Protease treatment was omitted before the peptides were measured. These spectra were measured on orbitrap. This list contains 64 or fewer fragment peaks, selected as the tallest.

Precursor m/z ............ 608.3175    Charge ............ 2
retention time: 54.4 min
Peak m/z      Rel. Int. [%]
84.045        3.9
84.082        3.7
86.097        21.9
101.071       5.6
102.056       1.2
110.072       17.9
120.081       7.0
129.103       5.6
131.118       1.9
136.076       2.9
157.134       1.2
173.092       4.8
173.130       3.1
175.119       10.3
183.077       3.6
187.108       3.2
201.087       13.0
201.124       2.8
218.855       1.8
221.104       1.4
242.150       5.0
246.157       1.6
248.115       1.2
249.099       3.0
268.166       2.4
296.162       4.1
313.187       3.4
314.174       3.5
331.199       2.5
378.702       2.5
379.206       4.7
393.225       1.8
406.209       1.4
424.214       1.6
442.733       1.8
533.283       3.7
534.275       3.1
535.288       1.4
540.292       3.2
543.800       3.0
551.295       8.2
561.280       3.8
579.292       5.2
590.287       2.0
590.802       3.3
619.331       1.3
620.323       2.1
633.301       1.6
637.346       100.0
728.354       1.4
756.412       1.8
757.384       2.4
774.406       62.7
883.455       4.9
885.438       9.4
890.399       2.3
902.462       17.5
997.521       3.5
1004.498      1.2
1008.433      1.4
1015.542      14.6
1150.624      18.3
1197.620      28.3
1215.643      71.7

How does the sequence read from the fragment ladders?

With a charge of 2+, the precursor at m/z 608.3175 amounts to 1214.620 Da as a neutral molecule.

Beginning at water plus a proton (19.018), read the y ions from the C-terminus:
y1 175.119: +156.101 = R
y2 246.157: +71.038 = A
y3 393.225: +147.068 = F
y4 540.292: +147.067 = F
y5 637.346: +97.054 = P
y6 774.406: +137.060 = H
y7 902.462: +128.056 = Q
y8 1015.542: +113.080 = L/I
What remains between the final y ion and the whole peptide (MH+)? 200.09 = a gap (could be A + E, in either order)

b series | from N-terminus | start H+ (1.007):
b2 201.087: +200.080 = a gap (could be A + E, or C + P, in either order)
b3 314.174: +113.087 = L/I
b5 579.292: +265.118 = a gap (could be H + Q, in either order)

The steps fix [200.080]LQHPFFAR, where a mass stands for residues that they leave open. L stands for leucine or isoleucine, which have the same mass.

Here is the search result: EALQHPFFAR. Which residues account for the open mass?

The gap of 200.080 is EA, calculated 200.080.
The whole peptide comes to 1214.620 Da, against 1214.620 measured.

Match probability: 99%
Peak assignments: imm. E-H2O (84.045) | imm. L/I (86.097) | imm. Q (101.071) | a1+ (102.056) | imm. H (110.072) | imm. F (120.081) | a2+ (173.092) | y1+ (175.119) | b2-H2O+ (183.077) | b2+ (201.087) | int(LQ) (242.150) | y2+ (246.157) | b3-H2O+ (296.162) | int(ALQ) (313.187) | b3+ (314.174) | y3+ (393.225) | b4-H2O+ (424.214) | y9-NH3++ (535.288) | y4+ (540.292) | y9++ (543.800) | a5+ (551.295) | b5-H2O+ (561.280) | b5+ (579.292) | y5-NH3+ (620.323) | y5+ (637.346) | y6-NH3+ (757.384) | y6+ (774.406) | y7-NH3+ (885.438) | y7+ (902.462) | y8+ (1015.542)